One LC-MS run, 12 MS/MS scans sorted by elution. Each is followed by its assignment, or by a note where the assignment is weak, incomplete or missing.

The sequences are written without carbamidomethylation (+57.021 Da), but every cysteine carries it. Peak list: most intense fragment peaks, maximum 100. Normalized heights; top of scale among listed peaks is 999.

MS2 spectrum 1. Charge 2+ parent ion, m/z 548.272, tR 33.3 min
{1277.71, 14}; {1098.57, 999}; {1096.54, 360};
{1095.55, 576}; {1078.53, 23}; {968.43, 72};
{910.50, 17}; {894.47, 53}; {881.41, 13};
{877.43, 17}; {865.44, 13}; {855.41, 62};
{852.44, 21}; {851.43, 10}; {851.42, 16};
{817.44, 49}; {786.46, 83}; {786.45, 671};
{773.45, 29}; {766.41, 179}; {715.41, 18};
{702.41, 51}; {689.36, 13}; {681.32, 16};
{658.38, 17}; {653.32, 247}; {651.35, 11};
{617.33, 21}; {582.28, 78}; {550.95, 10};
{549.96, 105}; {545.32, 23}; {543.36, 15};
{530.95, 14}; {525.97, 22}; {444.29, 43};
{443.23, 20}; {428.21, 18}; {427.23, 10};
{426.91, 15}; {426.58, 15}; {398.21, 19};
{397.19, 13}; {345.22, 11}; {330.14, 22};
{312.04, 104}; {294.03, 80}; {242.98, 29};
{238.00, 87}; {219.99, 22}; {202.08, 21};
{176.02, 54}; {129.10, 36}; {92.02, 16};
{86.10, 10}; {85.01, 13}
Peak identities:
  582.28 y5+
  653.32 y6+ +A
  766.41 y7+ +L
  894.47 y8+ +Q
  202.08 b2+ +SN
  330.14 b3+ +Q
  443.23 b4+ +L
  129.10 y1-H2O+
  877.43 y8-NH3+
  86.10 imm. L/I
ID: SNQLASYNAK 90%
Bonds covered: 4 of 9

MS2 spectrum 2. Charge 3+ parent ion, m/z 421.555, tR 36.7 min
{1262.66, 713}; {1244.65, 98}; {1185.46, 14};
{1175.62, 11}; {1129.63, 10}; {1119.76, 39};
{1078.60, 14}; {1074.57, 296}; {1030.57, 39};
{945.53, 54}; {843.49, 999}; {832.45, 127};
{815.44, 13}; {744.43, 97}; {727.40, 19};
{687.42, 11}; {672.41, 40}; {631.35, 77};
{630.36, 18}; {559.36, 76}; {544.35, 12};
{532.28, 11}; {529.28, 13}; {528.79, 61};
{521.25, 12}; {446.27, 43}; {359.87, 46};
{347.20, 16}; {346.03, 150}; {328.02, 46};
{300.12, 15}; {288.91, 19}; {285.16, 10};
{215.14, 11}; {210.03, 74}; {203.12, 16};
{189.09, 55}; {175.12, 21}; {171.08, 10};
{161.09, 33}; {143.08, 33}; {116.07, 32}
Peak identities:
  175.12 y1+ +R
  544.35 y4+ +QLK
  672.41 y5+ +Q
  832.45 y6+ +C
  945.53 y7+ +I
  1074.57 y8+ +E
  1175.62 y9+ +T
  189.09 b2+ +ST
  528.79 y8-H2O++
  529.28 y8-NH3++
  171.08 b2-H2O+
  300.12 b3-H2O+
  161.09 a2+
ID: STEICQQLKR 99%
Bonds covered: 7 of 9
Organism: Pseudomonas fluorescens
Apparently also in the isolation window: VGQLVATR/2 at m/z 422.26, with b3+ 285.16, y3+ 347.20, y4+ 446.27, y5+ 559.36, y6+ 687.42

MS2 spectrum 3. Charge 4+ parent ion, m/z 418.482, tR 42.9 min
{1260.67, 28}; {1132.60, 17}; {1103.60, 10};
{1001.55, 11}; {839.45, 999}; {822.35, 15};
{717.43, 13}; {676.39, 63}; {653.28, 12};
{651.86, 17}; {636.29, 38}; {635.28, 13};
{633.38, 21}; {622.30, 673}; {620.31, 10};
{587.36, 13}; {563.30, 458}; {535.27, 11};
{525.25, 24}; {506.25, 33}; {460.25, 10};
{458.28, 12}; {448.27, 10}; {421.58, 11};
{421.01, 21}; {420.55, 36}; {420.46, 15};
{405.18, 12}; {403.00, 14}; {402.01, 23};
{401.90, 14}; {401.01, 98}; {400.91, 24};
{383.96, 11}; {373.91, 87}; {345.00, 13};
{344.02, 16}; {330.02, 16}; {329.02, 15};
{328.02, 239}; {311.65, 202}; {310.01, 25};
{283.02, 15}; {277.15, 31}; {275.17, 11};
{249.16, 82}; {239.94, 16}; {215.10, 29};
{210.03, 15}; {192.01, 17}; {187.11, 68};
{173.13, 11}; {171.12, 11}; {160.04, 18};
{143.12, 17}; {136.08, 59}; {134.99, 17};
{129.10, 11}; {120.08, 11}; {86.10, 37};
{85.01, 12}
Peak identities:
  275.17 y2+ +QK
  717.43 y6+
  86.10 imm. L/I
ID: AVAQGIEDAVGKKEQK 60%

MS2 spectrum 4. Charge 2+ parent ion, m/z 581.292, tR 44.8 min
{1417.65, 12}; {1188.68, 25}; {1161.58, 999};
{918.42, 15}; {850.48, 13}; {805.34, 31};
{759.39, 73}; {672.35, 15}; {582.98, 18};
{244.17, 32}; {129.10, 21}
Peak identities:
  244.17 y2+ +PK
  672.35 y6+
  759.39 y7+ +S
  805.34 b7+
  918.42 b8+ +L
  129.10 y1-H2O+
  1161.58 precursor+
ID: [Gln->pyro-Glu]-QYKSAEDLPK 90%
Bonds covered: 4 of 9
Organism: Pseudomonas fluorescens

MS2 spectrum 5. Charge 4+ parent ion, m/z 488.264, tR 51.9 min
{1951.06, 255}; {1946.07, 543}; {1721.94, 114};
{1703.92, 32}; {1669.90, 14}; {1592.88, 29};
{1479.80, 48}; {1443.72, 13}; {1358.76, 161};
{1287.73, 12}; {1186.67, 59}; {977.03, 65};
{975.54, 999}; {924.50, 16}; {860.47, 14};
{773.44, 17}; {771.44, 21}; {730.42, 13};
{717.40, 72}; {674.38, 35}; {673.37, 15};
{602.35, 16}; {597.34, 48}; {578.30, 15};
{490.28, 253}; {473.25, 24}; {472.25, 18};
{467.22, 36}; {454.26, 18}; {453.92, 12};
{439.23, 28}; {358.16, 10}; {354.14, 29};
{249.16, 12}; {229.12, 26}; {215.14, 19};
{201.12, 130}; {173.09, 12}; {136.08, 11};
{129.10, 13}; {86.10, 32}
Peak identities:
  602.35 y5+
  730.42 y6+ +Q
  924.50 y8+ +GH
  1479.80 y13+
  1592.88 y14+ +L
  1721.94 y15+ +E
  229.12 b2+ +DL
  358.16 b3+ +E
  578.30 b15+++
  129.10 y1-H2O+
  472.25 y4-NH3+
  1703.92 y15-H2O+
  201.12 a2+
  86.10 imm. L/I
ID: DLELAQEKVGHQLRDAK 90%
Bonds covered: 7 of 16
Organism: Pseudomonas fluorescens

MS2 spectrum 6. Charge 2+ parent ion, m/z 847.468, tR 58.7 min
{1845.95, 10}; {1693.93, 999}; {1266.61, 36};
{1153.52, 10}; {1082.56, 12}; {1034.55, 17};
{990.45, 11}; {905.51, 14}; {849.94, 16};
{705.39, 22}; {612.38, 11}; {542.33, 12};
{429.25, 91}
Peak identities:
  612.38 y5+
  1082.56 b10+
  1693.93 precursor+
ID: NRVNELGVAEPIVQR 30%; NRVNELGVAEPLVQR 30%
Leucine and isoleucine cannot be told apart here.
Apparently also in the isolation window: VASGSCVETVYIPQGK/2 at m/z 847.92, with y4+ 429.25, y5+ 542.33, y6+ 705.39, y8+ 905.51, b10+ 990.45, y9+ 1034.55, b11+ 1153.52, b12+ 1266.61

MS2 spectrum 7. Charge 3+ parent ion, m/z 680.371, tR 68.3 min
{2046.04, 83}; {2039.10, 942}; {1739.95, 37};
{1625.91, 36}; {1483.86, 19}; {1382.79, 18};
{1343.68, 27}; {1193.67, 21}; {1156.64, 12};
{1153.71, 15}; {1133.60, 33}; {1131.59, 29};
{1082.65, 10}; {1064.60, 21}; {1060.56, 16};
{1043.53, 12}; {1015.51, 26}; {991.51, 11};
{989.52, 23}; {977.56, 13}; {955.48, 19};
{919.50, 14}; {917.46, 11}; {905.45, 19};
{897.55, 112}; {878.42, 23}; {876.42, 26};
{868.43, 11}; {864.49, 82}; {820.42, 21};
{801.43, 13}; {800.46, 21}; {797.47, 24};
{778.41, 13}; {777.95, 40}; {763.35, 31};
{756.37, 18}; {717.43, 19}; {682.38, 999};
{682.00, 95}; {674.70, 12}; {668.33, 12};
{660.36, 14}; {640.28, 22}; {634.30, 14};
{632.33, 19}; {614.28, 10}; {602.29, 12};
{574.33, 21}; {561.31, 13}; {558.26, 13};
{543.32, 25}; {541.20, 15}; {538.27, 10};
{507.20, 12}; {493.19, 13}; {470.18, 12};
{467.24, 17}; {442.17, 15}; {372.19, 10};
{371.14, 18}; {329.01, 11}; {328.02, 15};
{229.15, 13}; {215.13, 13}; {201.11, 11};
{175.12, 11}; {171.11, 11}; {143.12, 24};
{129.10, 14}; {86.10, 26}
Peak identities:
  175.12 y1+ +R
  574.33 y6+
  897.55 y9+ +PLI
  1082.65 y11+ +GK
  1153.71 y12+ +A
  1483.86 y15+ +CVA
  777.95 y16++ +A
  1625.91 y17+ +A
  1739.95 y18+ +N
  538.27 b6-H2O+
  668.33 b14-NH3++
  674.70 precursor-NH3+++
  2039.10 precursor+
  86.10 imm. L/I
ID: EAVNAACVAAGKPLISGAAIR 90%
Bonds covered: 9 of 20

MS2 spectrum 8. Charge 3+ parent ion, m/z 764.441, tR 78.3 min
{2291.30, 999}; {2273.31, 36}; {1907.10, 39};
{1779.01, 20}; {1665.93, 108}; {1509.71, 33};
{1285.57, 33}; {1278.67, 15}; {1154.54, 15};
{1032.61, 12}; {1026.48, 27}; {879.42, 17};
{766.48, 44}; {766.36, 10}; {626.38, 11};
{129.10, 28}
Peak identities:
  1665.93 y16+
  1779.01 y17+ +I
  1907.10 y18+ +K
  626.38 b6+
  129.10 y1-H2O+
  2291.30 precursor+
ID: EVGVKIPVVVRLEGNNAELGAK 60%

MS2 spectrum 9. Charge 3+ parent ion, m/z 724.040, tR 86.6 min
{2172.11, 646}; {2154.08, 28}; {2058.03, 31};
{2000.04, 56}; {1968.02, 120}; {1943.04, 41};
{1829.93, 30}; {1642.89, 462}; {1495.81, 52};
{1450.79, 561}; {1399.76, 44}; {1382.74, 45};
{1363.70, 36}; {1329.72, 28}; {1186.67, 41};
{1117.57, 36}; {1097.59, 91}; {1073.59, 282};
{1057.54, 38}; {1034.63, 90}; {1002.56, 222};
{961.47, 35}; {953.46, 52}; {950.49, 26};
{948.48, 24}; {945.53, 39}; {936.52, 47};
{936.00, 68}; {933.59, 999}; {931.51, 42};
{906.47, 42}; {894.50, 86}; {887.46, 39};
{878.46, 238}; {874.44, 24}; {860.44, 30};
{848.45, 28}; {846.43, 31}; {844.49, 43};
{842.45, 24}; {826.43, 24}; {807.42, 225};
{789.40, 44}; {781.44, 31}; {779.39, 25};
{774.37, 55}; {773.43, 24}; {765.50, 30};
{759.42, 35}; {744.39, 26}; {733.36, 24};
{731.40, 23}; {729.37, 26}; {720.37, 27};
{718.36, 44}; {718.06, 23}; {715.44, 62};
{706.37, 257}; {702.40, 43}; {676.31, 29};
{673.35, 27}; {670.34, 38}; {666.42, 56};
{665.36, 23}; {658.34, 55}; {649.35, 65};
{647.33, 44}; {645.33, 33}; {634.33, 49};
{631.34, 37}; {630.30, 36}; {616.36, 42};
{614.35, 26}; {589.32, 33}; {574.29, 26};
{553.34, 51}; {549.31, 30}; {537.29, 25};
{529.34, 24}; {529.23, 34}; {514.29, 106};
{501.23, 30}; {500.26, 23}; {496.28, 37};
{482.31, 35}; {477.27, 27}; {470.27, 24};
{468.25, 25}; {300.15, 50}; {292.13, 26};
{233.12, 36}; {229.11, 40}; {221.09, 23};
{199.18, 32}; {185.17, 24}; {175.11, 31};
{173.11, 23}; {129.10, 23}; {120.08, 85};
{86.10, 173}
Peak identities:
  477.27 y5+
  649.35 y7+ +TA
  706.37 y8+ +G
  807.42 y9+ +T
  878.46 y10+ +A
  826.43 y19++
  221.09 b2+ +GY
  292.13 b3+ +A
  961.47 b11+
  1363.70 b15+
  129.10 y1-H2O+
  631.34 y7-H2O+
  789.40 y9-H2O+
  860.44 y10-H2O+
  874.44 y20-H2O++
  1057.54 b12-NH3+
  718.36 precursor-NH3+++
  86.10 imm. L/I
  120.08 imm. F
ID: GYALNGAGVTGLFAATGTAAASTK 90%
Bonds covered: 9 of 23
Organism: Pseudomonas fluorescens

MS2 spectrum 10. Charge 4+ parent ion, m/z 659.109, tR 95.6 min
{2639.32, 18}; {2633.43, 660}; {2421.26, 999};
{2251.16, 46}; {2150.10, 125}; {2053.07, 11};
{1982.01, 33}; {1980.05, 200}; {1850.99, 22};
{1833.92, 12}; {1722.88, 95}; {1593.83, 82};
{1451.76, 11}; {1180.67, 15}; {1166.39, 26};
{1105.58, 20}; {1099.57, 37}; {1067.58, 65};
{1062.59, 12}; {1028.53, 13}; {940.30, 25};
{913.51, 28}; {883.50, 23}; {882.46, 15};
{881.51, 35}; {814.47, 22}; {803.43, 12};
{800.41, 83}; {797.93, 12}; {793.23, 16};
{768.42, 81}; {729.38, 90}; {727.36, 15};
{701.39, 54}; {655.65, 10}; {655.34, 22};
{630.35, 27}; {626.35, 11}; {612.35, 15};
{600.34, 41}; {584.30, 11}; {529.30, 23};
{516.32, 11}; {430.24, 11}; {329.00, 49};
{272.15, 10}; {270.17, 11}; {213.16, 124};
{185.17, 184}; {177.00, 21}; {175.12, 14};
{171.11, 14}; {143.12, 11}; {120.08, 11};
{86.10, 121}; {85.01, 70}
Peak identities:
  175.12 y1+ +R
  1593.83 y14+
  1722.88 y15+ +E
  1850.99 y16+ +K
  1982.01 y17+ +M
  2053.07 y18+ +A
  2150.10 y19+ +P
  2251.16 y20+ +T
  2421.26 y22+ +GI
  213.16 b2+ +LV
  1105.58 y9-NH3+
  584.30 b12-NH3++
  185.17 a2+
  2633.43 precursor+
  143.12 int. GI-CO
  171.11 int. GI
  86.10 imm. L/I
  120.08 imm. F
ID: LVGITPAMKEGSDLVAFSERFPLR 90%
Bonds covered: 9 of 23
Organism: Pseudomonas fluorescens

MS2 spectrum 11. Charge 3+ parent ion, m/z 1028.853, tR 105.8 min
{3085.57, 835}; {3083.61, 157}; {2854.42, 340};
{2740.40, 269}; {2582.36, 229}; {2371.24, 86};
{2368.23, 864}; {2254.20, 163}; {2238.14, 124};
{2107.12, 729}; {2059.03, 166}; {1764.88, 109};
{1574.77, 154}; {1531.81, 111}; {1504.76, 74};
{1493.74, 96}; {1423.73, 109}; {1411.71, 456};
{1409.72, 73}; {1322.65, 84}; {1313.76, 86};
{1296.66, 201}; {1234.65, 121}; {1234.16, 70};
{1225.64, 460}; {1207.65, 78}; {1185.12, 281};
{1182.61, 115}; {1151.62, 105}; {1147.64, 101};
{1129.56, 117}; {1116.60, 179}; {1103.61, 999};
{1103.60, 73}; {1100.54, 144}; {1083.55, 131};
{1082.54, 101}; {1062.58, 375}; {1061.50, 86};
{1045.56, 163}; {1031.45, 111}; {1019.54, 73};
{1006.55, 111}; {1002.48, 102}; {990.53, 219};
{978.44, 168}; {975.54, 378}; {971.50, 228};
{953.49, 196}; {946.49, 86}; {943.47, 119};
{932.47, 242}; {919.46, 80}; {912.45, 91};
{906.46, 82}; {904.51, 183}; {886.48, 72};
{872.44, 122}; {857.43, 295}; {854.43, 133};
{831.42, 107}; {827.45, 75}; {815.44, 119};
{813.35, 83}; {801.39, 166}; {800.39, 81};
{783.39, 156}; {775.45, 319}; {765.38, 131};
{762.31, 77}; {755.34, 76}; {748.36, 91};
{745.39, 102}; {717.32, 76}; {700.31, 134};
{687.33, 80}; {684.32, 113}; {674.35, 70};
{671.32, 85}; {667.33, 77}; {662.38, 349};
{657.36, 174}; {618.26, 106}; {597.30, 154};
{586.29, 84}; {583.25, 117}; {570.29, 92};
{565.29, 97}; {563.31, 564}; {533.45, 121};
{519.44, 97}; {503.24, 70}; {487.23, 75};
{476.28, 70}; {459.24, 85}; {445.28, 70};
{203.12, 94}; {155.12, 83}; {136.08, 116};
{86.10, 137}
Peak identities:
  445.28 y4+
  657.36 y6+ +PD
  831.42 y8+ +SS
  932.47 y9+ +T
  1045.56 y10+ +L
  1182.61 y11+ +H
  1296.66 y12+ +N
  2107.12 y20+
  2254.20 y21+ +F
  2368.23 y22+ +N
  1234.16 y23++ +V
  2582.36 y24+ +D
  2740.40 y26+ +GT
  2854.42 y27+ +N
  503.24 b5+
  618.26 b6+ +D
  717.32 b7+ +V
  978.44 b9+ +NF
  1225.64 y23-NH3++
  700.31 b7-NH3+
  813.35 b8-H2O+
  203.12 a2+
  86.10 imm. L/I
  1234.65 y23++ iso1
ID: VMNGTDVNFGALTNQLLNHLTSSPDAQVK 99%
Bonds covered: 14 of 28

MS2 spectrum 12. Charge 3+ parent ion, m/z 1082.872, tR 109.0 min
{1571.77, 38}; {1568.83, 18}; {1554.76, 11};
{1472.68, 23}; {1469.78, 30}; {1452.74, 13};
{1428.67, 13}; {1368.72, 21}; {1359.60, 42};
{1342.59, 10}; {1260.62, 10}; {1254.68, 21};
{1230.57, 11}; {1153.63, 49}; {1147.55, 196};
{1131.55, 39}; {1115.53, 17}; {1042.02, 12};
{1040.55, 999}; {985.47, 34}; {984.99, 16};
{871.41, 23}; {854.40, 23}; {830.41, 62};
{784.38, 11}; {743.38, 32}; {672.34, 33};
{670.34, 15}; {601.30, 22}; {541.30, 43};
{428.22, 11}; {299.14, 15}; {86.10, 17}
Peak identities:
  1147.55 y11+
  1260.62 y12+ +I
  428.22 b4+
  541.30 b5+ +I
  670.34 b6+ +E
  784.38 b7+ +N
  871.41 b8+ +S
  1115.53 b10+ +ML
  1230.57 b11+ +D
  1359.60 b12+ +E
  1472.68 b13+ +L
  1571.77 b14+ +V
  672.34 y13-H2O++
  854.40 b8-NH3+
  1342.59 b12-NH3+
  1554.76 b14-NH3+
  86.10 imm. L/I
ID: AIENIENSMLDELVVTNTIP[Oxidation]LSAAAQACSR 90%
Bonds covered: 12 of 29
Organism: Pseudomonas fluorescens

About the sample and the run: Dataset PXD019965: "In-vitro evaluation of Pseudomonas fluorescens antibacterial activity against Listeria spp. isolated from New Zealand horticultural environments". This one is from Pseudomonas fluorescens. Pseudomonas fluorescens isolates from an apple packhouse that inhibit Listeria on solid media were profiled by whole-cell lysate proteomics to compare secretion system proteins, especially the type VI secretion system, among strains. Four strains were analysed. The sample: material: cells; medium: BHI broth; time: 24 h growth; extract: whole-cell lysate, tryptic digest. Enzymatic digestion was performed using trypsin. Recorded on TripleTOF 6600.